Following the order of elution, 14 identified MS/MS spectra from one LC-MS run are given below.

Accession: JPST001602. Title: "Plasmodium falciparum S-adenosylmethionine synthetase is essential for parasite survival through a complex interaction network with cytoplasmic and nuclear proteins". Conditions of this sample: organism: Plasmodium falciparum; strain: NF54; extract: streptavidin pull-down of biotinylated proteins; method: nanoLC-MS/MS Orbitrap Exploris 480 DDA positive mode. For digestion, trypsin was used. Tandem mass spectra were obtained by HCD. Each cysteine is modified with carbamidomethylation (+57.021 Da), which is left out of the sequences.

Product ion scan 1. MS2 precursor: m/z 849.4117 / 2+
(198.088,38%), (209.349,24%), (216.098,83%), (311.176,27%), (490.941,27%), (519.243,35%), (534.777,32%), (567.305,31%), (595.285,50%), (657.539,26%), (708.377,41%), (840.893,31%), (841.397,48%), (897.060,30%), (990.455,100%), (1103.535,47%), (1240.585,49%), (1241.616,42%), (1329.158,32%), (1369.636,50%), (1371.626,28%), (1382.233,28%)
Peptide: NTIEHLTNQQNEEK
Confidence in the match: 90%
Peaks accounted for:
| m/z | ion |
|---|---|
| 519.243 | y4 |
| 990.455 | y8 |
| 1103.535 | y9 |
| 1240.585 | y10 |
| 1369.636 | y11 |
| 216.098 | b2 |
| 595.285 | b5 |
| 198.088 | b2-H2O |
| 840.893 | parent-NH3(2+) |
| 841.397 | parent-NH3(2+) isotope |

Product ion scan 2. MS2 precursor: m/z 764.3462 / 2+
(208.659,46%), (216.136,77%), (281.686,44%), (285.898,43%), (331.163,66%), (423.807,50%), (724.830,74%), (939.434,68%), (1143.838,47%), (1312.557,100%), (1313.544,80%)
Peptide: SKDEEYTDGLNEK
Confidence in the match: 90%
Peaks accounted for:
| m/z | ion |
|---|---|
| 939.434 | y8 |
| 1312.557 | y11 |
| 216.136 | b2 |
| 331.163 | b3 |

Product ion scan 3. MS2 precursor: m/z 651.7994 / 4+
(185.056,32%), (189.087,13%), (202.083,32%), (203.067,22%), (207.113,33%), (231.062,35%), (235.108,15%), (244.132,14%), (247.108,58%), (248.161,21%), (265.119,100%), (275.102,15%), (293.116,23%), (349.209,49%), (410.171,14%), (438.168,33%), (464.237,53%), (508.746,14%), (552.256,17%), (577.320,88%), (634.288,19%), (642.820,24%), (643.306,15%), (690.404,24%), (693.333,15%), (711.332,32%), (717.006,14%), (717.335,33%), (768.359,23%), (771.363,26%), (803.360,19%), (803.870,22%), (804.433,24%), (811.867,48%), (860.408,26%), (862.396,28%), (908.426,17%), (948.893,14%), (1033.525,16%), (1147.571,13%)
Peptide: EYYADDKNTNDKNNDNIIDTTK
Confidence in the match: 99%
Peaks accounted for:
| m/z | ion |
|---|---|
| 248.161 | y2 |
| 349.209 | y3 |
| 464.237 | y4 |
| 577.320 | y5 |
| 690.404 | y6 |
| 1033.525 | y9 |
| 1147.571 | y10 |
| 860.408 | y15(2+) |
| 693.333 | y18(3+) |
| 717.006 | y19(3+) |
| 771.363 | y20(3+) |
| 293.116 | b2 |
| 508.746 | y9-NH3(2+) |
| 275.102 | b2-H2O |
| 438.168 | b3-H2O |
| 948.893 | b16-H2O(2+) |
| 265.119 | a2 |
| 203.067 | int(DD-CO) |
| 207.113 | int(YA-CO) |
| 231.062 | int(DD) |
| 235.108 | int(YA) |
| 244.132 | int(DK) |
| 717.335 | y19(3+) isotope |

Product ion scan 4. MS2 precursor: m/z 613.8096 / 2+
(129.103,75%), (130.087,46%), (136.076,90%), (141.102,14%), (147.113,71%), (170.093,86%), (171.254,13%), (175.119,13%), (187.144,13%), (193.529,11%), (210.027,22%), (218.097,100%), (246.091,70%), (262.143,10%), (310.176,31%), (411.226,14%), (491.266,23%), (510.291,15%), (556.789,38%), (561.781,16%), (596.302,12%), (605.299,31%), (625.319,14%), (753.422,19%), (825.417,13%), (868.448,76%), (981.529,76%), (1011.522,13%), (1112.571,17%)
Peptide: NMIDKDVTYK
Confidence in the match: 99%
Peaks accounted for:
| m/z | ion |
|---|---|
| 147.113 | y1 |
| 310.176 | y2 |
| 411.226 | y3 |
| 510.291 | y4 |
| 625.319 | y5 |
| 753.422 | y6 |
| 868.448 | y7 |
| 981.529 | y8 |
| 491.266 | y8(2+) |
| 1112.571 | y9 |
| 556.789 | y9(2+) |
| 246.091 | b2 |
| 129.103 | y1-H2O |
| 130.087 | y1-NH3 |
| 218.097 | a2 |
| 605.299 | parent-NH3(2+) |
| 136.076 | imm(Y) |

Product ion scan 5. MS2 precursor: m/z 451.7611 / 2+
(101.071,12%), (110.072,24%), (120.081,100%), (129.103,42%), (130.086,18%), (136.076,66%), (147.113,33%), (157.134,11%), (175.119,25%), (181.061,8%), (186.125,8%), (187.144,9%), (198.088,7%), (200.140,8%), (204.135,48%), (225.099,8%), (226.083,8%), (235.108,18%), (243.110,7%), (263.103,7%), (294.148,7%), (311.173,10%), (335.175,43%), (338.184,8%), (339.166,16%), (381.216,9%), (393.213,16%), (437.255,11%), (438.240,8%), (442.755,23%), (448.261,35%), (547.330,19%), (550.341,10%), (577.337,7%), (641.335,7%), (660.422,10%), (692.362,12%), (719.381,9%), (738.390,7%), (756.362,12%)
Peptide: QNLVIMGK
Confidence in the match: 99%
Peaks accounted for:
| m/z | ion |
|---|---|
| 147.113 | y1 |
| 204.135 | y2 |
| 335.175 | y3 |
| 448.261 | y4 |
| 547.330 | y5 |
| 243.110 | b2 |
| 129.103 | y1-H2O |
| 130.086 | y1-NH3 |
| 186.125 | y2-H2O |
| 225.099 | b2-H2O |
| 226.083 | b2-NH3 |
| 338.184 | b3-H2O |
| 339.166 | b3-NH3 |
| 437.255 | b4-H2O |
| 438.240 | b4-NH3 |
| 550.341 | b5-H2O |
| 101.071 | a1 |
| 442.755 | parent-H2O(2+) |

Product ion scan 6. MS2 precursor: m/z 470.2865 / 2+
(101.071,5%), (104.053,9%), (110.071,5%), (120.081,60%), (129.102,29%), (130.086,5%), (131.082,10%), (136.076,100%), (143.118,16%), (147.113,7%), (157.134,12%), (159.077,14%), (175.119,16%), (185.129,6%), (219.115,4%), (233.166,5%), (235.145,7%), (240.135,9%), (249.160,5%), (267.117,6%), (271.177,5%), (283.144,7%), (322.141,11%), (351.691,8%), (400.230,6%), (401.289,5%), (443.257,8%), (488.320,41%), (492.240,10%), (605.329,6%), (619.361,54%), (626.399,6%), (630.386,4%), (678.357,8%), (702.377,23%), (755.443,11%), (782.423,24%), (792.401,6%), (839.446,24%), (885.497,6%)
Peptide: ALEILPQR
Confidence in the match: 90%
Peaks accounted for:
| m/z | ion |
|---|---|
| 175.119 | y1 |
| 400.230 | y3 |
| 626.399 | y5 |
| 755.443 | y6 |
| 185.129 | b2 |
| 157.134 | a2 |
| 101.071 | imm(Q) |

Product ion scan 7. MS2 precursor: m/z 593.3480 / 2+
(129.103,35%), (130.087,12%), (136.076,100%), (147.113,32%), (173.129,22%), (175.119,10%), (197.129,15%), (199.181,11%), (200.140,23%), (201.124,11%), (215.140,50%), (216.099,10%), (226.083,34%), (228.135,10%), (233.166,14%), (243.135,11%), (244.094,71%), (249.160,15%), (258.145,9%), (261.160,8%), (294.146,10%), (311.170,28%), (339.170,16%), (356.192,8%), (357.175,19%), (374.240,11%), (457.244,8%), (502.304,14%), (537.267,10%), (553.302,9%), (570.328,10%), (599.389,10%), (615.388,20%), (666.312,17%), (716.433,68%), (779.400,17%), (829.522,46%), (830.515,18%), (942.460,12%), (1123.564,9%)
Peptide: ENIITLQNIK
Confidence in the match: 99%
Peaks accounted for:
| m/z | ion |
|---|---|
| 147.113 | y1 |
| 374.240 | y3 |
| 502.304 | y4 |
| 615.388 | y5 |
| 716.433 | y6 |
| 829.522 | y7 |
| 244.094 | b2 |
| 357.175 | b3 |
| 129.103 | y1-H2O |
| 130.087 | y1-NH3 |
| 226.083 | b2-H2O |
| 339.170 | b3-H2O |
| 553.302 | b5-H2O |
| 216.099 | a2 |
| 197.129 | int(IT-H2O) |
| 200.140 | int(NI-CO) |
| 215.140 | int(IT) |
| 228.135 | int(NI) |
| 356.192 | int(LQN) |
| 457.244 | int(TLQN) |

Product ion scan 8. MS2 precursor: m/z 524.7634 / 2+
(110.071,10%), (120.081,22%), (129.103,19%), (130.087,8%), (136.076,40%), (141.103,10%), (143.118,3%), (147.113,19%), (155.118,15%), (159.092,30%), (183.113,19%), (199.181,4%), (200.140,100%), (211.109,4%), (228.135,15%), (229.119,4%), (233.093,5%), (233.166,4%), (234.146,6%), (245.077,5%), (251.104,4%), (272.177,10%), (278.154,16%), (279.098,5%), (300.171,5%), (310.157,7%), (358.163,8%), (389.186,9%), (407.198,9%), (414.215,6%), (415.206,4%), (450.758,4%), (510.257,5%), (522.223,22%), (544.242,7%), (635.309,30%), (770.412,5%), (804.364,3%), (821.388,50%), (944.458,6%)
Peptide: NLWIDEMK
Confidence in the match: 99%
Peaks accounted for:
| m/z | ion |
|---|---|
| 147.113 | y1 |
| 278.154 | y2 |
| 407.198 | y3 |
| 522.223 | y4 |
| 635.309 | y5 |
| 821.388 | y6 |
| 228.135 | b2 |
| 414.215 | b3 |
| 129.103 | y1-H2O |
| 130.087 | y1-NH3 |
| 389.186 | y3-H2O |
| 804.364 | y6-NH3 |
| 211.109 | b2-NH3 |
| 200.140 | a2 |
| 229.119 | int(ID) |
| 245.077 | int(DE) |
| 272.177 | int(LW-CO) |
| 300.171 | int(LW) |
| 358.163 | int(IDE) |
| 544.242 | int(WIDE) |
| 159.092 | imm(W) |

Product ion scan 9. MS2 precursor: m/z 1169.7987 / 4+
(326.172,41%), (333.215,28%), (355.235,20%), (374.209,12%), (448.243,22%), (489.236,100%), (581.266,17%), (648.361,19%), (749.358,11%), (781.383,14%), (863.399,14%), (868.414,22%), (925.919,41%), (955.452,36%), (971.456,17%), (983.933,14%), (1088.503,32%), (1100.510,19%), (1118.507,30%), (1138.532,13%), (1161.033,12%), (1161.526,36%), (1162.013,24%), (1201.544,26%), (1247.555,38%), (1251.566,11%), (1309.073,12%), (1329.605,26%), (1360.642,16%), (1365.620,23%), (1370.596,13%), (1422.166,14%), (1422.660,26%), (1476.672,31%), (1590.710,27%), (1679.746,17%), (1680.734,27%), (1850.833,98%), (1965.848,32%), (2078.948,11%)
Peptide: IIQTQETYNNIDTNNAIIDSEAMHKDDDIIEYSSSLYENR
Confidence in the match: 90%
Peaks accounted for:
| m/z | ion |
|---|---|
| 581.266 | y4 |
| 781.383 | y6 |
| 868.414 | y7 |
| 955.452 | y8 |
| 1118.507 | y9 |
| 1247.555 | y10 |
| 1360.642 | y11 |
| 1251.566 | y21(2+) |
| 1309.073 | y22(2+) |
| 1422.166 | y24(2+) |
| 1679.746 | y29(2+) |
| 355.235 | b3 |
| 1365.620 | b24(2+) |
| 1100.510 | y9-H2O |
| 1422.660 | y24(2+) isotope |
Probably mixed in: YPIDPYNFQTECYSIDSVK (2+, m/z 1170.03): y3 333.215, b3 374.209, y4 448.243, b4 489.236, y6 648.361, b7 863.399, y8 971.456, y10 1201.544, y11 1329.605, y12 1476.672, y13 1590.710, y15 1850.833, y16 1965.848, y17 2078.948

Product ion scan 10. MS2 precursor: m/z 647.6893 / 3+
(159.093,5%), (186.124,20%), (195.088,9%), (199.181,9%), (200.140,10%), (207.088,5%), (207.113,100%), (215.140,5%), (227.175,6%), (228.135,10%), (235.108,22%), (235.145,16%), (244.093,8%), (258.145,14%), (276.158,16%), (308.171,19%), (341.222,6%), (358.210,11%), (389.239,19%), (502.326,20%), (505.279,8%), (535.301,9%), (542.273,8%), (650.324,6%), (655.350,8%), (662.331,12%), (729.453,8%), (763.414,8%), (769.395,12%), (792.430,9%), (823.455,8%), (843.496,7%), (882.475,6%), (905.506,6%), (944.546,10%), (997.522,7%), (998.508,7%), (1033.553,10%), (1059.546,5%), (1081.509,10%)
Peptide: SFIGHINLDTNNIIIEK
Confidence in the match: 99%
Peaks accounted for:
| m/z | ion |
|---|---|
| 276.158 | y2 |
| 389.239 | y3 |
| 502.326 | y4 |
| 729.453 | y6 |
| 843.496 | y7 |
| 944.546 | y8 |
| 235.108 | b2 |
| 542.273 | b5 |
| 655.350 | b6 |
| 769.395 | b7 |
| 882.475 | b8 |
| 997.522 | b9 |
| 258.145 | y2-H2O |
| 207.113 | a2 |
| 195.088 | int(GH) |
| 199.181 | int(II-CO) |
| 200.140 | int(IN-CO) |
| 227.175 | int(II) |
| 228.135 | int(IN) |
| 308.171 | int(IGH) |
| 341.222 | int(INL) |

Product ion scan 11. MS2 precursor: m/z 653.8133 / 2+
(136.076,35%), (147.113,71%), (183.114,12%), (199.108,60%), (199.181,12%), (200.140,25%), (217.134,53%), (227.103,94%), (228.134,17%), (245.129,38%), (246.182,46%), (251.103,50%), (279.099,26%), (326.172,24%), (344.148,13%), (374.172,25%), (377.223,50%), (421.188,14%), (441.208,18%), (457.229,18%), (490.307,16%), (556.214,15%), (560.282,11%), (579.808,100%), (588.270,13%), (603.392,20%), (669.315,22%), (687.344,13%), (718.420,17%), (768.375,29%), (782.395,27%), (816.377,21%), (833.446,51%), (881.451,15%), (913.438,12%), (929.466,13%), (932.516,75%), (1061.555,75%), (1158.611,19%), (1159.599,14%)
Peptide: DYFLSFINCK
Confidence in the match: 99%
Peaks accounted for:
| m/z | ion |
|---|---|
| 147.113 | y1 |
| 421.188 | y3 |
| 768.375 | y6 |
| 881.451 | y7 |
| 279.099 | b2 |
| 251.103 | a2 |
| 136.076 | imm(Y) |
Probably mixed in: FPEVDDLIMVK (2+, m/z 653.34): b2 245.129, y2 246.182, b3 374.172, y3 377.223, y4 490.307, b5 588.270, y5 603.392, y6 718.420, b7 816.377, y7 833.446, b8 929.466, y8 932.516, y9 1061.555, y10 1158.611

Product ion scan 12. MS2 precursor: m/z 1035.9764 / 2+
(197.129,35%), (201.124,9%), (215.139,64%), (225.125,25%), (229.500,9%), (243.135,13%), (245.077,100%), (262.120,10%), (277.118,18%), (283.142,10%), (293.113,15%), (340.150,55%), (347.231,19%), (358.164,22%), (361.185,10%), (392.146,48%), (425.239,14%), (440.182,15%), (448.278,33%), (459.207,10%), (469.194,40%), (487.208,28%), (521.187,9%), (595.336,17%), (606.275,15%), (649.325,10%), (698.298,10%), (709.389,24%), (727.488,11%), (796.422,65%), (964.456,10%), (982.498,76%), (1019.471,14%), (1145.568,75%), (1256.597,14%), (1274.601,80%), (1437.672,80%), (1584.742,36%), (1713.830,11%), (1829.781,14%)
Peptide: EIDEFYEYWSNFTTVK
Confidence in the match: 99%
Peaks accounted for:
| m/z | ion |
|---|---|
| 347.231 | y3 |
| 448.278 | y4 |
| 709.389 | y6 |
| 796.422 | y7 |
| 982.498 | y8 |
| 1145.568 | y9 |
| 1274.601 | y10 |
| 1437.672 | y11 |
| 1584.742 | y12 |
| 243.135 | b2 |
| 358.164 | b3 |
| 487.208 | b4 |
| 1256.597 | y10-H2O |
| 225.125 | b2-H2O |
| 340.150 | b3-H2O |
| 469.194 | b4-H2O |
| 215.139 | a2 |
| 459.207 | a4 |
| 201.124 | int(TV) |
| 245.077 | int(DE) |
| 262.120 | int(NF) |
| 277.118 | int(EF) |
| 293.113 | int(YE) |
| 392.146 | int(DEF) |
| 440.182 | int(EFY) |

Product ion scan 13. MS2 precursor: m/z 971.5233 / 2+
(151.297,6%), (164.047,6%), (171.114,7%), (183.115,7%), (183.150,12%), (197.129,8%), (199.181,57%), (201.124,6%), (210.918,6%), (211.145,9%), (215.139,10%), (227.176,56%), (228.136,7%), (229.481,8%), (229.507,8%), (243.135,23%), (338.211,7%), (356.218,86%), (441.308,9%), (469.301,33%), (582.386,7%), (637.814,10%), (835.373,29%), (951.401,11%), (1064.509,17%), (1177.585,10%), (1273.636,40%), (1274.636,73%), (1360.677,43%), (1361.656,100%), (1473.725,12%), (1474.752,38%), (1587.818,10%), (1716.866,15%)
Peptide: LIEIISPILDYYGYNR
Confidence in the match: 90%
Peaks accounted for:
| m/z | ion |
|---|---|
| 835.373 | y6 |
| 1473.725 | y12 |
| 227.176 | b2 |
| 356.218 | b3 |
| 469.301 | b4 |
| 582.386 | b5 |
| 338.211 | b3-H2O |
| 199.181 | a2 |
| 441.308 | a4 |
| 183.150 | int(PI-CO) |
| 201.124 | int(IS) |
| 211.145 | int(PI) |
| 215.139 | int(IE-CO) |
| 243.135 | int(IE) |

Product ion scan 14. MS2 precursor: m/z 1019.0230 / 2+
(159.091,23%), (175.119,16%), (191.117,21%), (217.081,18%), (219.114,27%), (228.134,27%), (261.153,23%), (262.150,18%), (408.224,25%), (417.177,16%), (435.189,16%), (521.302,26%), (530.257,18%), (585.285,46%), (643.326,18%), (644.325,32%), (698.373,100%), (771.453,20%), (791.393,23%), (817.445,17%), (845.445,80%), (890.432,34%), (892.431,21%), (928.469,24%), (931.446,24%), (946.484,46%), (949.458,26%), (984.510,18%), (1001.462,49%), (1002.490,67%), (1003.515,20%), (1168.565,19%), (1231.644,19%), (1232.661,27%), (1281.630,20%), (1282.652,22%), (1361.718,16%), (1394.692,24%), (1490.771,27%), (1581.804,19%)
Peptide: AFSELEEAEFIHILFNK
Confidence in the match: 90%
Peaks accounted for:
| m/z | ion |
|---|---|
| 261.153 | y2 |
| 408.224 | y3 |
| 521.302 | y4 |
| 771.453 | y6 |
| 219.114 | b2 |
| 435.189 | b4 |
| 417.177 | b4-H2O |
| 530.257 | b5-H2O |
| 191.117 | a2 |